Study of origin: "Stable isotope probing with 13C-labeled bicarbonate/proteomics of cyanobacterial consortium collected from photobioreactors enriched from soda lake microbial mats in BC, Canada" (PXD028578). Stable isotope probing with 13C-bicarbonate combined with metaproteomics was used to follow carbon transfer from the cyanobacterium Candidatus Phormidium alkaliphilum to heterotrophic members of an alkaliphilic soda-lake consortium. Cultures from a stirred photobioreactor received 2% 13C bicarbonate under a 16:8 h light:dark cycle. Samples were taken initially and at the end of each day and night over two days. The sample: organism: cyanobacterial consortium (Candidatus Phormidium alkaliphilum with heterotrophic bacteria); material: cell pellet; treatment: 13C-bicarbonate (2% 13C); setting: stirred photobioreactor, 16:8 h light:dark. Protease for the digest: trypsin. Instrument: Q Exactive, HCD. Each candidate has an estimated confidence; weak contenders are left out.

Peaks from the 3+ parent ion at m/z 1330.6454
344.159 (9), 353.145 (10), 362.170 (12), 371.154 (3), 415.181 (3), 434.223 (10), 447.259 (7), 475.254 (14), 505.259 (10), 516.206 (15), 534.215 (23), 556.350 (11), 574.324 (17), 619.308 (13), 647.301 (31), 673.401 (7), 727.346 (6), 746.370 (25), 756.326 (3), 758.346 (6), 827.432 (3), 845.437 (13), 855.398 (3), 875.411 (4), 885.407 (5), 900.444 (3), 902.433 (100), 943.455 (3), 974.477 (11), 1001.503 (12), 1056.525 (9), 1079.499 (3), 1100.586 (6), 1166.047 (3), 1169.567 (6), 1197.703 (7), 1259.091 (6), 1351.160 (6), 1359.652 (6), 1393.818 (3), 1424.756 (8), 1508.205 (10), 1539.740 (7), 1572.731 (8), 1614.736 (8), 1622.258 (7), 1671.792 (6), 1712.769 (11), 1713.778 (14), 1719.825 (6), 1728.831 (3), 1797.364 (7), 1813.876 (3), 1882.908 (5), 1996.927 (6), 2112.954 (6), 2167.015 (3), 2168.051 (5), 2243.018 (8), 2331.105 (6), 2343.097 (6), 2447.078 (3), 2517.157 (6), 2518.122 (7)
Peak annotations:
434.223: y4
505.259: y5
619.308: y6
902.433: y8
1001.503: y9
1813.876: y17
1056.525: y20^2
1728.831: y33^2
371.154: b4
534.215: b5
647.301: b6
746.370: b7
845.437: b8
974.477: b9
1359.652: b13
885.407: y8-17
1719.825: y33-18^2
353.145: b4-18
516.206: b5-18
827.432: b8-18
344.159: internal PTY-18
362.170: internal PTY
415.181: internal VEGE
475.254: internal PTYI
574.324: internal PTYIV
First choice: GDPTYIVVEGEQAIADYGLNAVCTHLGCVVPWNASAEK
Certainty: 90%
Other candidates: none in contention
Modified residues: none
Elemental formula: C176H269N45O57S2
Calculated mass: 3988.8975 Da
Error: +4.2 ppm
Intensity explained: 60%
Order not fixed by the main ion series: G1-T4, G10-A13, I14-G18, L19-A21, V22-V29, P31-W32, S35-K38